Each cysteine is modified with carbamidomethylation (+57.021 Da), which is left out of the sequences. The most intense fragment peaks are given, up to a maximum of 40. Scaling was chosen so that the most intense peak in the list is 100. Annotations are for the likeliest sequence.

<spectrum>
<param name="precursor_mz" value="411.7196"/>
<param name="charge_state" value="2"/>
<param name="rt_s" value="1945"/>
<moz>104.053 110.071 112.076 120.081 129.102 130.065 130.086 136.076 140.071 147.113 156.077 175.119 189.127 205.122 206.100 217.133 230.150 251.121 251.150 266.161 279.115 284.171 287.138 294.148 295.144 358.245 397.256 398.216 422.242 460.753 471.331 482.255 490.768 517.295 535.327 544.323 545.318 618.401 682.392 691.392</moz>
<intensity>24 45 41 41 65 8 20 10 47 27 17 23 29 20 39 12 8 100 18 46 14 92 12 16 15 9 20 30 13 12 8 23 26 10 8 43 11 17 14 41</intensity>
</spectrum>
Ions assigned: 147.113 y1 +K, 284.171 y2 +H, 397.256 y3 +I, 544.323 y4 +F, 691.392 y5 +F, 279.115 b2 +MF, 129.102 y1-H2O, 130.086 y1-NH3, 266.161 y2-H2O, 251.121 a2, 251.150 int. IH, 295.144 int. FF, 398.216 int. FIH, 104.053 immonium M, 110.071 immonium H, 120.081 immonium F
Peptide: MFFIHK
Assignment confidence: 99%
Lower-ranked matches: nothing close
Modified residues: none
Molecular formula: C41H59N9O7S
Calculated monoisotopic mass: 821.4258 Da
Bond coverage: 5 of 5
Measured neutral mass: 821.425 Da

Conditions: The sample: run type: standard. The data were collected using HCD fragmentation. These are synthetic peptides, not a digest.